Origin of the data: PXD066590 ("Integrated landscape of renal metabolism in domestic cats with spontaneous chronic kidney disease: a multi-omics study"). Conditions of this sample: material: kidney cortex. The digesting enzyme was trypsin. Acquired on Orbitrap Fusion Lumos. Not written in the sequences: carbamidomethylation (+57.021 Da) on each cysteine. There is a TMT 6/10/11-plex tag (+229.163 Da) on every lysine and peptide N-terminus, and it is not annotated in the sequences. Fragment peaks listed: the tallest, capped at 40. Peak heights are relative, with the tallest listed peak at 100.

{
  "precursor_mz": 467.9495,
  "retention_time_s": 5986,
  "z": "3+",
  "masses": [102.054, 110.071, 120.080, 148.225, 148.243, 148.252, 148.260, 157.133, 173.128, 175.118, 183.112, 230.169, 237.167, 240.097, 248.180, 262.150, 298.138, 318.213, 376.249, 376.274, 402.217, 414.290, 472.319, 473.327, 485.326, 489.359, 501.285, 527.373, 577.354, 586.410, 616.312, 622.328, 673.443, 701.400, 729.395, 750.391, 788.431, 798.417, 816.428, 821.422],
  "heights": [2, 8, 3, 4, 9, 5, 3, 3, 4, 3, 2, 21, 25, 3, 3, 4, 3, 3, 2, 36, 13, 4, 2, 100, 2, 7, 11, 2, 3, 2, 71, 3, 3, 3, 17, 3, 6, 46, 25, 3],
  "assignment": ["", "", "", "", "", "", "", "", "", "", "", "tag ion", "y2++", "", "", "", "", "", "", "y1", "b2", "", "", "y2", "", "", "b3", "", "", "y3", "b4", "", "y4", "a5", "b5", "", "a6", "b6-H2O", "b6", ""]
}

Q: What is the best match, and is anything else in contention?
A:
* GDVDLSLPK (99%)

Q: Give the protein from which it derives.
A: AHNAK nucleoprotein (AHNAK, A0ABI8ARF9), residues 4385 to 4393.

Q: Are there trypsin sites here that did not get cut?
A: Zero missed sites.